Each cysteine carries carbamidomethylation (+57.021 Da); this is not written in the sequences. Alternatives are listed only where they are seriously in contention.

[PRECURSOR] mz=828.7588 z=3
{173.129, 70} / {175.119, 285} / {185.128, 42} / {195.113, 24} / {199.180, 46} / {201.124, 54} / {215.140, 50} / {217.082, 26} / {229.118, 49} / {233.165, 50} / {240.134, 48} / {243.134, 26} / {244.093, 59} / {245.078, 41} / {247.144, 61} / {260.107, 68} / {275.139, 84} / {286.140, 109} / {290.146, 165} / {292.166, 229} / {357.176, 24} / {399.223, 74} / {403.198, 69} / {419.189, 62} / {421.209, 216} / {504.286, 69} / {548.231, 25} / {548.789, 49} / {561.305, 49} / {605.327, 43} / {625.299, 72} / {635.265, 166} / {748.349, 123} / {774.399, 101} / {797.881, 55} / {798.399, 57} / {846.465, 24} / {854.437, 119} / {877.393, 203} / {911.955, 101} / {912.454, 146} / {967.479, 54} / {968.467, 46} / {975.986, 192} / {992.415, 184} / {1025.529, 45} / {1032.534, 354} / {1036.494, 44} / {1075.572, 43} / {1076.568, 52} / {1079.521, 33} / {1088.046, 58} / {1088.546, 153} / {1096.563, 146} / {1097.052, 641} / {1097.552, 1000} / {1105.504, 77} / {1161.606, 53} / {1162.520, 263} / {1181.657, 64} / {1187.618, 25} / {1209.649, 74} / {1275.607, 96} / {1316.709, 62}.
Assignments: y1 (175.12); y2 (290.15); y3 (419.19); y4 (548.23); y5 (635.27); y6 (748.35); y7 (877.39); y8 (992.42); y9 (1105.50); y10 (1162.52); y11 (1275.61); y16^2 (911.96); y17^2 (975.99); y18^2 (1032.53); y19^2 (1097.05); y20^3 (774.40); b2 (292.17); b3 (421.21); b7 (912.45); b8 (1025.53); b9 (1096.56); b9^2 (548.79); b10 (1209.65); b10^2 (605.33); y17-NH3^2 (967.48); y19-H2O^2 (1088.05); y19-NH3^2 (1088.55); b2-NH3 (275.14); b3-H2O (403.20); a10 (1181.66); int. LS-CO (173.13); int. IA (185.13); int. LS (201.12); int. EL-CO (215.14); int. SE (217.08); int. LD (229.12); int. EL (243.13); int. DE (245.08); int. GLD (286.14); int. LGLD (399.22); y19^2 isotope (1097.55)
Hits:
* YKELQDIIAILGLDELSEEDR, carrying a sodium ion in place of a proton (+21.982 Da) at an undetermined site	90%

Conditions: Protein digestion was performed with trypsin. The measurements used Q Exactive as the mass spectrometer and HCD for fragmentation.